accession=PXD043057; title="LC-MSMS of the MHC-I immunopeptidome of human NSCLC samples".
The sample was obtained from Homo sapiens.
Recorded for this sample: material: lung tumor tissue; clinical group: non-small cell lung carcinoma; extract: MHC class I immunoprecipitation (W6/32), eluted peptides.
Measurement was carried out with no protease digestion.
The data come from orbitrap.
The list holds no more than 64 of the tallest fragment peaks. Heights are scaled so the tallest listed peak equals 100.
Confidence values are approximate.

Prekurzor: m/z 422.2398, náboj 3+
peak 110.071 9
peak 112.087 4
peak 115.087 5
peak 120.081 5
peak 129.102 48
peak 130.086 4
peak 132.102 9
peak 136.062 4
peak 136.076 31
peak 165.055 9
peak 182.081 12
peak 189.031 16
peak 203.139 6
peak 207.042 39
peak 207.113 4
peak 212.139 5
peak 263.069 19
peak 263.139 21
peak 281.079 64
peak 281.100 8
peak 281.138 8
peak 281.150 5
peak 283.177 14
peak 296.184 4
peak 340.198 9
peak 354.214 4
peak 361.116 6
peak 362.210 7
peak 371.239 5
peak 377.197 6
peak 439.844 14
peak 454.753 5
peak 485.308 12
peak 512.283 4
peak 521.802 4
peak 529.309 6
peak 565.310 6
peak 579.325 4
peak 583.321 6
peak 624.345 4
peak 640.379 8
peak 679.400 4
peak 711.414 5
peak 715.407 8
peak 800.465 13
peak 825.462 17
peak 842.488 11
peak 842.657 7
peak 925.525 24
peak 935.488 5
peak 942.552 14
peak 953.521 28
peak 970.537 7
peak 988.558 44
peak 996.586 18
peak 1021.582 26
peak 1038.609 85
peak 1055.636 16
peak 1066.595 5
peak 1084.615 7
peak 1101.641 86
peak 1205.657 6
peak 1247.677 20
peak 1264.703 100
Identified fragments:
* 182.081 = y1 +Y
* 579.325 = y4 +RQL
* 354.214 = y5 2+ +K
* 842.488 = b6
* 296.184 = b2-NH3
* 825.462 = b6-NH3
* 953.521 = b7-NH3
* 1066.595 = b8-NH3
* 1264.703 = prec
* 112.087 = R-NH3 immonium
* 136.076 = Y immonium
Call: RRMNKRQLY (highly likely)
PTMs: none
Theoretical neutral mass: 1263.6982 Da
Precursor error: -0.5 ppm
Cleavages seen: 4 of 8